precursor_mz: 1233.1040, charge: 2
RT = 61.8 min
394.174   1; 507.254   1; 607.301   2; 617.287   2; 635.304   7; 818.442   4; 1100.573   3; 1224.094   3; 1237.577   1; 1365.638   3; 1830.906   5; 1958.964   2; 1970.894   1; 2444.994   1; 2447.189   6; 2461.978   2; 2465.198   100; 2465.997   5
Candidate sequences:
1) YELTQPASM[+15.9949]TVQPGQPLTISC[+57.0215]K 90%
Mods: oxidation on M9 and carbamidomethylation on C21
Molecular formula: C106H173N27O36S2
Calculated mass: 2464.1978 Da
Error: -1.8 ppm
Explained intensity: 87%
Stretches of unproven order: Y1-Q5, P6-V11, P13-Q15, P16-T18, S20-K22
Fragment matches: y3 at 394.174, b5-H2O at 617.287, b5 at 635.304, y7 at 818.442, y10 at 1100.573, precursor-H2O++ at 1224.094, b11 at 1237.577, b12 at 1365.638, y17 at 1830.906, b18 at 1958.964, precursor at 2465.198

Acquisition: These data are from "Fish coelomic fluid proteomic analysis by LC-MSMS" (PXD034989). Proteolysis: trypsin. Mass spectrometer: timsTOF Pro.